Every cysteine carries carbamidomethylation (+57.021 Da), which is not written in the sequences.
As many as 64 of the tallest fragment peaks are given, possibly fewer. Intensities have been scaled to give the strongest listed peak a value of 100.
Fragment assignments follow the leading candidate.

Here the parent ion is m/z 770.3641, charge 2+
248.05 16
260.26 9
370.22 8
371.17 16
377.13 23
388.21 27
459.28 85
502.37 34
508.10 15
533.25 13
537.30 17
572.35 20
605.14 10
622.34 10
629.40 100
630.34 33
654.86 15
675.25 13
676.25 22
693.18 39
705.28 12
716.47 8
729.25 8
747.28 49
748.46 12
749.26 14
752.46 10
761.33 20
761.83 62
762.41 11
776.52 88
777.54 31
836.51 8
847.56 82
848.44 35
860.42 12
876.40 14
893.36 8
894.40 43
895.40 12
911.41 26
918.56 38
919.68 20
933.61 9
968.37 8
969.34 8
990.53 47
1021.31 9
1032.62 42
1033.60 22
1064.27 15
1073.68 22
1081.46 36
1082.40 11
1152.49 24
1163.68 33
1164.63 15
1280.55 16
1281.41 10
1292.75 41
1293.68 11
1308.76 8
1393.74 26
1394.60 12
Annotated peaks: 248.05 (b(2)); 260.26 (y(2)); 370.22 (y(3)-H2O); 371.17 (y(3)-NH3); 377.13 (b(3)); 388.21 (y(3)); 459.28 (y(4)); 508.10 (b(4)); 572.35 (y(5)); 605.14 (b(5)-NH3); 622.34 (b(5)); 629.40 (y(6)); 630.34 (y(6) M+1); 675.25 (b(6)-H2O); 676.25 (b(6)-NH3); 693.18 (b(6)); 747.28 (b(7)-NH3); 748.46 (b(7)-NH3 M+1); 761.33 (precursor-H2O^2+); 776.52 (y(7)); 777.54 (y(7) M+1); 847.56 (y(8)); 848.44 (y(8) M+1); 893.36 (b(8)-H2O); 911.41 (b(8)); 918.56 (y(9)); 919.68 (y(9) M+1); 968.37 (b(9)); 1032.62 (y(10)); 1033.60 (y(10) M+1); 1081.46 (b(10)); 1082.40 (b(10) M+1); 1152.49 (b(11)); 1163.68 (y(11)); 1164.63 (y(11) M+1); 1280.55 (b(12)); 1281.41 (b(12) M+1); 1292.75 (y(12)); 1293.68 (y(12) M+1); 1393.74 (b(13)); 1394.60 (b(13) M+1)
Ranking:
1. SCEMNAAFGLAQLK (0.99)
Mods: only the fixed ones | Molecular formula: C65H106N18O21S2 | Calculated monoisotopic mass: 1538.7221 Da | Mass error: -5.5 ppm | Matched intensity: 74% | Backbone bonds with an ion: 12 of 13 | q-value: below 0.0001 | Source protein: RmlD-like substrate binding domain-containing protein (AB1Y20_014353, A0AB34IG50) | Position in protein: 567-580 | Observed mass: 1538.714 Da | Residues whose order the peaks leave open: S1-C2

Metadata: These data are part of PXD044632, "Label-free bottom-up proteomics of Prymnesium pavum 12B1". The biological source of the sample is Prymnesium parvum. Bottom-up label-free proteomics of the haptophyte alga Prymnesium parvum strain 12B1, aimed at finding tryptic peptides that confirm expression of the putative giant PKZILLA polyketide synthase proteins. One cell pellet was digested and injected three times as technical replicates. Experimental condition: strain: 12B1; material: lyophilized cell pellet; extract: tryptic peptides (urea/SDS lysate). The protein sample was treated with trypsin for digestion. The spectra come from Orbitrap Fusion, and fragmentation was by CID. Fragment m/z values are accurate only to about 0.5.